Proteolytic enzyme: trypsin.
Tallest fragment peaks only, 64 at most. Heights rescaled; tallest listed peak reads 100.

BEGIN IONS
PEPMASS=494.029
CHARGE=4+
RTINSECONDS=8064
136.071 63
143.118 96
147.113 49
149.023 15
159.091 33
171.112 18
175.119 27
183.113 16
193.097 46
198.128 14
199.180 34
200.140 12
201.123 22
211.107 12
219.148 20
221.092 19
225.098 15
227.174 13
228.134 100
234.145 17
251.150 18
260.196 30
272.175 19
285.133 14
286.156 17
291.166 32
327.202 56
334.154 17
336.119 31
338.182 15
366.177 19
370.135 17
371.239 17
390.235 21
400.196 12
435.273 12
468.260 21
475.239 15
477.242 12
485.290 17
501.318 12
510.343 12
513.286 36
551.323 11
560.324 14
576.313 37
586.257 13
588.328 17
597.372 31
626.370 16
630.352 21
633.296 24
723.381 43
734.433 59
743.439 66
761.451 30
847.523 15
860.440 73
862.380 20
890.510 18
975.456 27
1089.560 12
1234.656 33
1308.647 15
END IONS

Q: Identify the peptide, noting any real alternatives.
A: LNVWILDGNTIHSHLLK 0.99

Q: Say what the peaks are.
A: 147.113 -> y1; 159.091 -> Imm-W; 200.140 -> a2; 211.107 -> b2-17; 228.134 -> b2; 260.196 -> y2; 327.202 -> b3; 338.182 -> IHS internal; 400.196 -> NVW internal; 475.239 -> IHSH internal; 485.290 -> a4; 510.343 -> y4; 513.286 -> b4; 551.323 -> y10-18(2+); 560.324 -> y10(2+); 597.372 -> y5; 626.370 -> b5; 723.381 -> b13-18(2+); 734.433 -> y6; 847.523 -> y7; 1234.656 -> y11
Apparently also in the isolation window: GLGYDIHFWVGSK/3 at m/z 493.59, with 171.112 -> b2; 234.145 -> y2; 291.166 -> y3; 390.235 -> y4; 576.313 -> y5; 860.440 -> y7; 1308.647 -> y11